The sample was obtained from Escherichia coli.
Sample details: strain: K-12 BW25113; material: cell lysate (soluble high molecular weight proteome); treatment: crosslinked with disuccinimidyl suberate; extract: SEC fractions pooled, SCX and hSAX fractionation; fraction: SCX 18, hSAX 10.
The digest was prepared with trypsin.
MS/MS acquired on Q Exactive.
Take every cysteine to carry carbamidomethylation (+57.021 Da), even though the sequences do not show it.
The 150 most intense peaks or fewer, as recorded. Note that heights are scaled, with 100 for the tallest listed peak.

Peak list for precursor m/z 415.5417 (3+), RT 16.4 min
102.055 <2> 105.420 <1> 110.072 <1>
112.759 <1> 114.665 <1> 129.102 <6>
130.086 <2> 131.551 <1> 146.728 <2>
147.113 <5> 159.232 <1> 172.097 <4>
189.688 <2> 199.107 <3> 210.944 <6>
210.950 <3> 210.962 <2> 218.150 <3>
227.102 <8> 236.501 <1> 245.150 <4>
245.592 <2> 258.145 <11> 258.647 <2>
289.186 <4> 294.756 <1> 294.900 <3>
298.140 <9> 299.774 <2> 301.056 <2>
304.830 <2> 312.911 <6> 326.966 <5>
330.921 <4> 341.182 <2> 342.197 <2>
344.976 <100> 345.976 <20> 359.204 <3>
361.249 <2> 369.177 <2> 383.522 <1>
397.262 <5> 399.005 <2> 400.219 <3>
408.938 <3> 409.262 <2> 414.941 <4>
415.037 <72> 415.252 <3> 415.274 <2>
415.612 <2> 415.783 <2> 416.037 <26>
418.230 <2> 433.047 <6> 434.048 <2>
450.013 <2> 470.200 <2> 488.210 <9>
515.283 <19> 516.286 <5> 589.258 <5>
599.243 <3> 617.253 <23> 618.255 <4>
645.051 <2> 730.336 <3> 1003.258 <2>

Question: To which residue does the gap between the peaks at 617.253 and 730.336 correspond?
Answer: gap=113.083; residue=leucine or isoleucine (L/I); residue mass=113.084

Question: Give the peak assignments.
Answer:
  147.113 y(1)
  218.150 y(2)
  289.186 y(3)
  418.230 y(4)
  515.283 y(5)
  258.145 y(5)^2+
  488.210 b(4)
  617.253 b(5)
  730.336 b(6)
  129.102 y(1)-H2O
  130.086 y(1)-NH3
  400.219 y(4)-H2O
  470.200 b(4)-H2O
  599.243 b(5)-H2O
  102.055 a(1)
  589.258 a(5)
  298.140 int PEA
  369.177 int PEAA
  258.647 y(5)^2+ M+1
  516.286 y(5) M+1
  618.255 b(5) M+1

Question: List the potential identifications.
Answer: ERSDEIPEAAK 99%